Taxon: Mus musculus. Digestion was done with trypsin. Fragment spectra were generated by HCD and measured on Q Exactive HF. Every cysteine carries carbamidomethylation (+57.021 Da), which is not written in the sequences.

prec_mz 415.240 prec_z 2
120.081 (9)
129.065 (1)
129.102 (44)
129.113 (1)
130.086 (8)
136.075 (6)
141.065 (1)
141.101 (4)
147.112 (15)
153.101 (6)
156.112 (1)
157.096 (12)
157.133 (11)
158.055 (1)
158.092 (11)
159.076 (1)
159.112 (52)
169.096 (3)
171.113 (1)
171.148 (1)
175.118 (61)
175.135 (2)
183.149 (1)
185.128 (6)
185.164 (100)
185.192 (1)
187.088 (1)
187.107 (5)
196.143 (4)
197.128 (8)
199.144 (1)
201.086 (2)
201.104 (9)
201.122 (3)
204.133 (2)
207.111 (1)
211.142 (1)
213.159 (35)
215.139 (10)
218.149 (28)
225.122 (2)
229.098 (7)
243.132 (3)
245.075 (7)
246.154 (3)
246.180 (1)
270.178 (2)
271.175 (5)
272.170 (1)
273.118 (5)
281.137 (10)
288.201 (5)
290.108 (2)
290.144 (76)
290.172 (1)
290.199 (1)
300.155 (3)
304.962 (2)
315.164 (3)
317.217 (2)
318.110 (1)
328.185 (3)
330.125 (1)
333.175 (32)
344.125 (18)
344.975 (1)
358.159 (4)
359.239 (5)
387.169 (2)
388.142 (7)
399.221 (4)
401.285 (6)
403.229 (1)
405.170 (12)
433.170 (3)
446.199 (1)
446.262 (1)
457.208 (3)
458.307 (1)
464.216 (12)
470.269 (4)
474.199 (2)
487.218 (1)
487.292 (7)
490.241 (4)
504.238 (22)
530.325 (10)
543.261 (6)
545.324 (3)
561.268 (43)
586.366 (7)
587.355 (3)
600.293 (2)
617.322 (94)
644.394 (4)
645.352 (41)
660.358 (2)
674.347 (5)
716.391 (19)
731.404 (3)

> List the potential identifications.
#1 IVLVDDR [99%]

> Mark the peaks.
[(129.11, "immonium R"), (158.09, "y(1)-NH3"), (175.12, "y(1)"), (185.16, "a(2)"), (213.16, "b(2)"), (273.12, "y(2)-NH3"), (290.14, "y(2)"), (328.19, "internal-LVD"), (330.13, "internal-VDD"), (388.14, "y(3)-NH3"), (405.17, "y(3)"), (504.24, "y(4)"), (600.29, "y(5)-NH3"), (617.32, "y(5)"), (716.39, "y(6)")]

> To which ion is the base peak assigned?
The peak at m/z 185.164 is the ion a(2), which here means the first 2 residues (IV), charge 1+, minus CO.